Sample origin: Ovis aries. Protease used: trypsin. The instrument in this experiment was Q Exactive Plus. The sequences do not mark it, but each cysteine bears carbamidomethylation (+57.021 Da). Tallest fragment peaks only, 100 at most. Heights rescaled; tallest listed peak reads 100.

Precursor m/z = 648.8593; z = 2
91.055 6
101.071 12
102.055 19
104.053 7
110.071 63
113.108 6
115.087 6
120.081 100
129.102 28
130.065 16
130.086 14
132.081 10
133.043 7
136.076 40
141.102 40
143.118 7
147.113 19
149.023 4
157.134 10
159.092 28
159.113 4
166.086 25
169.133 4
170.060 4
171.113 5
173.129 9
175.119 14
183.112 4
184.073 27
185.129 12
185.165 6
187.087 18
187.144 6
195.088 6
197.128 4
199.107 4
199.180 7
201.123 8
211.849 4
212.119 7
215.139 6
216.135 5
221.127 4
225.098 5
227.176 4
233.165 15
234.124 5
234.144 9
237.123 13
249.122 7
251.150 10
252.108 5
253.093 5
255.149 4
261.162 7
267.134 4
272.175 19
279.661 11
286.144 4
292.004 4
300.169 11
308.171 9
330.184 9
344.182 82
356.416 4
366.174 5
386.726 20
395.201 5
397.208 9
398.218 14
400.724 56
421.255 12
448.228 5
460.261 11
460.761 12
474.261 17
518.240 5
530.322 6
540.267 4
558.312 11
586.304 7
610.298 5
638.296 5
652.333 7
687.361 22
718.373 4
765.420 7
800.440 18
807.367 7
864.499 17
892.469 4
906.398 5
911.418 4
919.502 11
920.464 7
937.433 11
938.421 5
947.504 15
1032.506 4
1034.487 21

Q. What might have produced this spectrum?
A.
* HGLIHELFIAF	very high

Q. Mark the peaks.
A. imm. F at 120.081 | b6++ at 344.182 | imm. H at 110.071 | b7++ at 400.724 | y1 at 166.086 | b6 at 687.361 | imm. E at 102.055 | b7 at 800.440 | b8++ at 474.261 | b8 at 947.504 | y2 at 237.123 | b4 at 421.255 | b5 at 558.312 | b5++ at 279.661 | b3 at 308.171 | b2 at 195.088 | a5 at 530.322

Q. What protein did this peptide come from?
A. Zona pellucida binding protein 2 (ZPBP2, A0AC11BFT2), residues 196 to 206 (other genes whose proteins hold it: 1).